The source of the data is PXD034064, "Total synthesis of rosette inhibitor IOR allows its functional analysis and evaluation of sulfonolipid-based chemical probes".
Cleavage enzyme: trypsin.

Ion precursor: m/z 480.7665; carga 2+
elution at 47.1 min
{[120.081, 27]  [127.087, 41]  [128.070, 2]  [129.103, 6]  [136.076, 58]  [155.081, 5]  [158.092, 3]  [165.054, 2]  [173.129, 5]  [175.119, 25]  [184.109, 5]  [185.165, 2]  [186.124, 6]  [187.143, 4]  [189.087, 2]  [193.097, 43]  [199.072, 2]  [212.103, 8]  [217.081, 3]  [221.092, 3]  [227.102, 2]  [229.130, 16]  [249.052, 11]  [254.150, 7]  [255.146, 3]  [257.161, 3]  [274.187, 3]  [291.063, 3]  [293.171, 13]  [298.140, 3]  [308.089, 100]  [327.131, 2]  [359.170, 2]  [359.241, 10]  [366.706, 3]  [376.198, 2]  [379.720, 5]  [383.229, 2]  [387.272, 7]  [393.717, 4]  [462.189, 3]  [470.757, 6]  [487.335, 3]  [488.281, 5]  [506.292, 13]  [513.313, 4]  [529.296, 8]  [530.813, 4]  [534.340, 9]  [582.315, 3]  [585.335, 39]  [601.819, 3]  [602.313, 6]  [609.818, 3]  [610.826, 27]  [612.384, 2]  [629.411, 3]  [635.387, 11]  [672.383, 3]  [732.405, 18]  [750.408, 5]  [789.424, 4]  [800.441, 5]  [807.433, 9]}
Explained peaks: Imm-F 120.081 | y1-NH3 158.092 | y1 175.119 | b2-NH3 212.103 | b2 229.130 | y5 2+ 293.171 | PEA internal 298.140 | b3-NH3 359.170 | y3 359.241 | y6 2+ 366.706 | b3 376.198 | y4 488.281 | y5 585.335 | y6 732.405
Shortlist:
  GK(+43.01)FPEAIR (prob. 0.85)
Calculated mass: 959.5189 Da
Mass error: -0.4 ppm
Cleavages seen: 5 of 7
From protein: Nuclear pore protein (PTSG_11587, F2TWJ9)
Protein positions: 564-571
Organism: Salpingoeca rosetta
Neutral mass: 959.518 Da
Order taken from the database: G1-K2, A6-I7